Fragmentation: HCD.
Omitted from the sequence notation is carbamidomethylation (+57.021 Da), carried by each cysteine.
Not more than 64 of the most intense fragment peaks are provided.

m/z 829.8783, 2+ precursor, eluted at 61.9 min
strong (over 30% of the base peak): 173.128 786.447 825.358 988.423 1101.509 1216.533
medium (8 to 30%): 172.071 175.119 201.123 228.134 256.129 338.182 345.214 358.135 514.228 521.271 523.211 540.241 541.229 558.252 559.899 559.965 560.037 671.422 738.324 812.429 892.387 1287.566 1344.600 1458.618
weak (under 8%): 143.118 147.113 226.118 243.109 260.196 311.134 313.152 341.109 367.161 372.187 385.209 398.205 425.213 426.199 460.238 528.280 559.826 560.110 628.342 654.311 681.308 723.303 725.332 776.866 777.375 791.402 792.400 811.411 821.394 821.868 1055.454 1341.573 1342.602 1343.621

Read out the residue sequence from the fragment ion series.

The neutral mass of the precursor (m/z 829.8783, 2+) is 1657.742 Da.

Beginning at water plus a proton (19.018), read the y ions from the C-terminus:
y1 147.113: +128.095 = K
y2 260.196: +113.083 = L/I
y4 521.271: +261.075 = tentatively C(+57.02) + T, or M(+15.99) + N, order unknown
y5 681.308: +160.037 = C(+57.02)
y6 738.324: +57.016 = G
y7 825.358: +87.034 = S
y8 988.423: +163.065 = Y
y9 1101.509: +113.086 = L/I
y10 1216.533: +115.024 = D
y11 1287.566: +71.033 = A
y12 1344.600: +57.034 = G
From the end of the y ladder to the whole peptide (MH+): 314.15 = tentatively Q + W, order unknown

b series read N-terminus first; origin at a proton (1.007):
b2 201.123: +200.116 = tentatively L/I + S, or T + V, order unknown
b4 372.187: +171.064 = tentatively G + N, order unknown
b? 558.252: +186.065 = tentatively W, or A + D, or E + G, order unknown

Joining the ladders at b 201.123 and y 1344.600: 114.03 = N

Putting the steps together: {200.116}NGADLYSGC{261.075}LK. This is not a full sequence. L stands for leucine or isoleucine, which have the same mass.

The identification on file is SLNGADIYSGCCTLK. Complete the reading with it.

The gap of 200.116 is SL, calculated 200.116.
The gap of 261.075 is C[Carbamidomethyl]T, calculated 261.078.
Total: 1657.744 Da calculated, 1657.742 Da from the precursor.

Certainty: secure, 99%
Ion assignments: {"y1": 147.11, "internal-NG": 172.07, "a2": 173.13, "b2": 201.12, "internal-LN": 228.13, "internal-NGA": 243.11, "y2": 260.20, "internal-NGAD": 358.14, "b4": 372.19, "b5-H2O": 425.21, "b5-NH3": 426.20, "y4": 521.27, "b6-H2O": 540.24, "b6-NH3": 541.23, "b6": 558.25, "b7-NH3": 654.31, "y5": 681.31, "y6": 738.32, "y7": 825.36, "y8": 988.42, "y9": 1101.51, "y10": 1216.53, "y11": 1287.57, "y12": 1344.60, "y13": 1458.62}